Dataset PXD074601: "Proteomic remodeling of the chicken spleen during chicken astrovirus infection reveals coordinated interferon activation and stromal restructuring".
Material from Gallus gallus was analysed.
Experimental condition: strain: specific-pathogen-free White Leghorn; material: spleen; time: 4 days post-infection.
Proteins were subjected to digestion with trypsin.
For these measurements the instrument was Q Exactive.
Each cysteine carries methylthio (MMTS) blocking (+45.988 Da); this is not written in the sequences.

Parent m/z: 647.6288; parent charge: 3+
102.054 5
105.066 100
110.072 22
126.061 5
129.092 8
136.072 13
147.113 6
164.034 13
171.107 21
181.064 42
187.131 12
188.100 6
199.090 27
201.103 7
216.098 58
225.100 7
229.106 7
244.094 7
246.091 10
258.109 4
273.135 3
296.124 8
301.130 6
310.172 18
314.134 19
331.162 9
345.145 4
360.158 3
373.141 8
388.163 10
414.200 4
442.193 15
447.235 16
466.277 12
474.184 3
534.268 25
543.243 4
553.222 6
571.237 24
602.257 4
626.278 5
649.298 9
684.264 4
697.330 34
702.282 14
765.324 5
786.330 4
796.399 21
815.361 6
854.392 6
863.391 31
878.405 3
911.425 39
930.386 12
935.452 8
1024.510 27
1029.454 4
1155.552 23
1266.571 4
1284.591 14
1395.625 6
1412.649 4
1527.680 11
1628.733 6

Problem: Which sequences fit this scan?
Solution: SQPTDQEMLDVYSHYK
Certainty: 99%

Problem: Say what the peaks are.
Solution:
102.054 → Imm-E
110.072 → Imm-H
147.113 → y1
188.100 → a2
216.098 → b2
225.100 → int SH
244.094 → int DQ
258.109 → int QE
273.135 → int HY-CO
296.124 → b3-NH3
301.130 → int HY
314.134 → int PTD
360.158 → int MLD
388.163 → int YSH
414.200 → b4
442.193 → int QPTD
447.235 → y3
474.184 → int TDQE
534.268 → y4
571.237 → int PTDQE
697.330 → y5
702.282 → int PTDQEM
786.330 → b7
796.399 → y6
854.392 → y14-H2O++
863.391 → y14++
911.425 → y7
1024.510 → y8
1155.552 → y9
1284.591 → y10
1395.625 → y11-NH3
1412.649 → y11
1527.680 → y12
1628.733 → y13

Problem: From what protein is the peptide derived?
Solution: Acyl-CoA-binding protein (DBI, Q9PRL8), residues 17 to 32.

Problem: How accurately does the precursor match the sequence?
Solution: Compared with the calculated m/z (647.6280), the error amounts to +1.2 ppm.